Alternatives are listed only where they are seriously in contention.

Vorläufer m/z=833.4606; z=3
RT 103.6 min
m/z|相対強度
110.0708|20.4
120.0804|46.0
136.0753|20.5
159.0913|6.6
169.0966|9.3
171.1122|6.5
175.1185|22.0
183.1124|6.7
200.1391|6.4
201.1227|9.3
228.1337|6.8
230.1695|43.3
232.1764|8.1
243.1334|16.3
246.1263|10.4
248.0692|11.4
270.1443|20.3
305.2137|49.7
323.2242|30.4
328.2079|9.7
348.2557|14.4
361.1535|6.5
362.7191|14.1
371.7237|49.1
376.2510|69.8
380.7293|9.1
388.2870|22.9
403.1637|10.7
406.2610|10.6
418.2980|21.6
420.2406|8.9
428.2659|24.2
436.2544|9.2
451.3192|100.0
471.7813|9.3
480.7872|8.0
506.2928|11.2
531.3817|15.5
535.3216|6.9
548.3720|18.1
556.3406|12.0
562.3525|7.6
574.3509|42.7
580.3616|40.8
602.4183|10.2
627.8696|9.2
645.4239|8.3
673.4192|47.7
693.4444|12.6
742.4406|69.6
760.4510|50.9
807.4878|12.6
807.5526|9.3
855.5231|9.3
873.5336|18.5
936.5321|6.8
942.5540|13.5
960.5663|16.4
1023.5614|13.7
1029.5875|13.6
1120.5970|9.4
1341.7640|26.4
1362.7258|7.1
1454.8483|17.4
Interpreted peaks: 451.3192 y1 +K[TMTpro], 580.3616 y2 +E, 693.4444 y3 +L, 807.4878 y4 +N, 936.5321 y5 +E, 1023.5614 y6 +S, 376.2510 b1 +[TMTpro]-A, 574.3509 b3 +PT, 673.4192 b4 +V, 760.4510 b5 +S, 873.5336 b6 +I, 960.5663 b7 +S, 1120.5970 b8 +C[Carbamidomethyl], 1362.7258 b10 +LE, 562.3525 y2-H2O, 556.3406 b3-H2O, 742.4406 b5-H2O, 855.5231 b6-H2O, 942.5540 b7-H2O, 348.2557 a1, 645.4239 a4, 183.1124 TV-H2O internal, 200.1391 NL-CO internal, 201.1227 TV internal, 228.1337 NL internal, 243.1334 LE internal, 248.0692 SC[Carbamidomethyl] internal, 361.1535 ISC[Carbamidomethyl] internal, 403.1637 C[Carbamidomethyl]LE internal, 305.2137 intact tag
Sequence: [TMTpro]-APTVSISC[Carbamidomethyl]LELSENLEK[TMTpro] (confidence 0.99)
Modifications: a TMTpro tag on the N-terminus, carbamidomethylation on C8 and a TMTpro tag on K17 | Elemental formula: C96[13C]14H186N22[15N]4O36S | Calculated monoisotopic mass: 2497.3595 Da | Precursor error: +0.2 ppm | Explained intensity: 55% | Bond coverage: 14 of 16 | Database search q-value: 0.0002 | Precursor neutral mass: 2497.360 Da | Stretches of unproven order: P2-T3, L9-E10

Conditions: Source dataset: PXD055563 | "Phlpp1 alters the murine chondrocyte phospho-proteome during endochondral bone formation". Sample origin: Mus musculus. The protein sample was treated with trypsin for digestion. Acquired on Orbitrap Fusion Lumos.